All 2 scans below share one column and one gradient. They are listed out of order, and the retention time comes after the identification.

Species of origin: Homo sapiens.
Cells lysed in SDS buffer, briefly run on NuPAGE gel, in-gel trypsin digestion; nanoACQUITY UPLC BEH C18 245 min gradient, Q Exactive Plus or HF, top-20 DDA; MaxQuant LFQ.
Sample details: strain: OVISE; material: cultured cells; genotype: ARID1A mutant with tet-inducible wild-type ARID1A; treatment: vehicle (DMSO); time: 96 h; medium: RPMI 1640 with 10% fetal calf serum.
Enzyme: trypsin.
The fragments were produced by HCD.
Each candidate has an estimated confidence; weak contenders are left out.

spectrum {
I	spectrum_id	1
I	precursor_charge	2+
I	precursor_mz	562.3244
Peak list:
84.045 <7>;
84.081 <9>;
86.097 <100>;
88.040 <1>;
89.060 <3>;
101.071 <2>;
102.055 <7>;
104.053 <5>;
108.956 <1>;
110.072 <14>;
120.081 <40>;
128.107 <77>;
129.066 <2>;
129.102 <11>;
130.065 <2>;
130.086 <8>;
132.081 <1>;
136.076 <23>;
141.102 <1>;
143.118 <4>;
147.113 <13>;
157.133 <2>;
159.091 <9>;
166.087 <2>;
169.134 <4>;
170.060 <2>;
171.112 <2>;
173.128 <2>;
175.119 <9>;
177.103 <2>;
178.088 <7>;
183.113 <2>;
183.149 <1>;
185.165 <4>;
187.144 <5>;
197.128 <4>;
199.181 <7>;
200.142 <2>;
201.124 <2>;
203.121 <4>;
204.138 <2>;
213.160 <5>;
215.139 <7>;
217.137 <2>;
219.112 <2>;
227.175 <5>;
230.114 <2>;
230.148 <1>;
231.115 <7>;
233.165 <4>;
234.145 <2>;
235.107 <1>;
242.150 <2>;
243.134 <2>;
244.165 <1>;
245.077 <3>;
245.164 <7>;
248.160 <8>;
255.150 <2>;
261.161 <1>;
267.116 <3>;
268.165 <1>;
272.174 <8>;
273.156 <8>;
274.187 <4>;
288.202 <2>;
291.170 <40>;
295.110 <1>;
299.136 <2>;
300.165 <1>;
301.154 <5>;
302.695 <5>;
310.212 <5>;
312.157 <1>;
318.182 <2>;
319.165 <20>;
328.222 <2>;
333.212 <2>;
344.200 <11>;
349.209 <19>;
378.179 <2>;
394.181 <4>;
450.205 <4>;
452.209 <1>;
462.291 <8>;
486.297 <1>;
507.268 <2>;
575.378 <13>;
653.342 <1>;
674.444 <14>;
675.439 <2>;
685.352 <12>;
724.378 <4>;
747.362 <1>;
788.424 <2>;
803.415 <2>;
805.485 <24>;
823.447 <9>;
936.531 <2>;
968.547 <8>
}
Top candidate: [Acetyl]-LYMVLITTK, 99%
Peak annotations:
147.11 y1
248.16 y2
349.21 y3
462.29 y4
575.38 y5
674.44 y6
805.49 y7
968.55 y8
319.17 b2
450.21 b3
129.10 y1-H2O
130.09 y1-NH3
230.15 y2-H2O
301.15 b2-H2O
128.11 a1
291.17 a2
185.17 internal VL-CO
187.14 internal IT-CO
197.13 internal IT-H2O
199.18 internal LI-CO
203.12 internal MV-CO
213.16 internal VL
215.14 internal IT
227.18 internal LI
231.12 internal MV
267.12 internal YM-CO
295.11 internal YM
310.21 internal LIT-H2O
328.22 internal LIT
344.20 internal MVL
394.18 internal YMV
84.08 immonium K-NH3
86.10 immonium L/I
104.05 immonium M
136.08 immonium Y
Elution time: 184.0 minutes

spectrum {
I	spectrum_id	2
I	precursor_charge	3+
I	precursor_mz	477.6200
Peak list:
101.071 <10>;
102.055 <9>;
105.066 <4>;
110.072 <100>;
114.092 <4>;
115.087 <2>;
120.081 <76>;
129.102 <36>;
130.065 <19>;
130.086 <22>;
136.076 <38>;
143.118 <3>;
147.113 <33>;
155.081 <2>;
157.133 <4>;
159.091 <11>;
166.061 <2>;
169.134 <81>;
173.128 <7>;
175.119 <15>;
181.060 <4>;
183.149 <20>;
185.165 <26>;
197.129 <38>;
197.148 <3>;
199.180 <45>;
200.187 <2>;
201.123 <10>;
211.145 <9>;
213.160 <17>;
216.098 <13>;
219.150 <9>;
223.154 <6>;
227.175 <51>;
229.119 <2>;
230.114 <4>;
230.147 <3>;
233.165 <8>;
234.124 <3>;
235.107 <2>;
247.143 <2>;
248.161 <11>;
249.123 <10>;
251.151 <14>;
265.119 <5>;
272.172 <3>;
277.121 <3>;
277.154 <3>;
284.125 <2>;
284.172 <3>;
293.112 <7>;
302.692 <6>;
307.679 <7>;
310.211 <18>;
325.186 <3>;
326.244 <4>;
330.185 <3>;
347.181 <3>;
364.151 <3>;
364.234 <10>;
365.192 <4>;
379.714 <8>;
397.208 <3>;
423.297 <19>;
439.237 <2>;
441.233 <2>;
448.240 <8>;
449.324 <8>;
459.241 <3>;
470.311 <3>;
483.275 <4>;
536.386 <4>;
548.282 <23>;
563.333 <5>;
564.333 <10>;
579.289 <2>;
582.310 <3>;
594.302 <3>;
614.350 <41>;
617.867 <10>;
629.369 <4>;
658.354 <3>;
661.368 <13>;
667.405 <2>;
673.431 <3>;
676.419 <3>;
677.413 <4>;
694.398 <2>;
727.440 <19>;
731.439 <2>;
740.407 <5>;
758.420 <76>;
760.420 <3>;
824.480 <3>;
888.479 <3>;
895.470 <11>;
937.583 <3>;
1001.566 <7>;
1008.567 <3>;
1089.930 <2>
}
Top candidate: PVLLLHPLGGWTK, 99%
Peak annotations:
147.11 y1
248.16 y2
548.28 y5
661.37 y6
758.42 y7
379.71 y7++
895.47 y8
448.24 y8++
1008.57 y9
617.87 y11++
667.41 y12++
197.13 b2
310.21 b3
423.30 b4
536.39 b5
129.10 y1-H2O
130.09 y1-NH3
230.15 y2-H2O
740.41 y7-H2O
439.24 y8-H2O++
169.13 a2
183.15 internal PL-CO
185.17 internal VL-CO
199.18 internal LL-CO
211.15 internal PL
213.16 internal VL
223.15 internal LH-CO
227.18 internal LL
251.15 internal LH
325.19 internal PLGG
326.24 internal VLL
364.23 internal LLH
110.07 immonium H
159.09 immonium W
Elution time: 156.0 minutes